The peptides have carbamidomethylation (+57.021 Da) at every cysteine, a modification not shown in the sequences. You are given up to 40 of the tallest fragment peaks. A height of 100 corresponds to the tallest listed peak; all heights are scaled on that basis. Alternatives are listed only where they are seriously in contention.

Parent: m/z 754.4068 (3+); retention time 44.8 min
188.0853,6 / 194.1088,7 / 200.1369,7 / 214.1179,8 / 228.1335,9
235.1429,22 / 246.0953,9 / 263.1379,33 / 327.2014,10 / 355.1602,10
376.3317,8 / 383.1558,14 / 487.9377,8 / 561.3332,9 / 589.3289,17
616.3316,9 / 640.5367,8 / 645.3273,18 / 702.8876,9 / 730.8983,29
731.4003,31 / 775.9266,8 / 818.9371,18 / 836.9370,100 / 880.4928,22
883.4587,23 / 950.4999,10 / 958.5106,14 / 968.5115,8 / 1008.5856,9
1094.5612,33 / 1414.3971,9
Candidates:
1. VYVNLPDGPVIHAQLPSSQAR	very likely
Modified residues: none | Elemental formula: C101H161N29O30 | Calculated mass: 2260.1964 Da | Bonds covered: 6 of 20 | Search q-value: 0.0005
Fragment matches:
m/z 200.1369: NL-CO internal
m/z 214.1179: VN internal
m/z 228.1335: NL internal
m/z 235.1429: a_2
m/z 263.1379: b_2
m/z 327.2014: VNL internal
m/z 561.3332: a_5
m/z 589.3289: b_5
m/z 645.3273: y_6
m/z 730.8983: y_14^2
m/z 731.4003: y_14^2 isotope
m/z 836.9370: y_16^2
m/z 950.4999: y_18^2
m/z 1094.5612: y_10

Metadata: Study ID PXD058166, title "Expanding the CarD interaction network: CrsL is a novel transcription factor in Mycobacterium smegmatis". The sample originates from Mycolicibacterium smegmatis. Conditions of this sample: material: cells; genotype: CarD-FLAG; treatment: anhydrotetracycline induction; dose: 1 ng/mL anhydrotetracycline; time: stationary phase (24 h); medium: Middlebrook 7H9 with 0.2% glycerol and 0.05% Tween 80; extract: anti-FLAG immunoprecipitation eluate. The enzyme used for digestion was trypsin. Spectra were acquired by HCD fragmentation; the instrument was Orbitrap Fusion Lumos.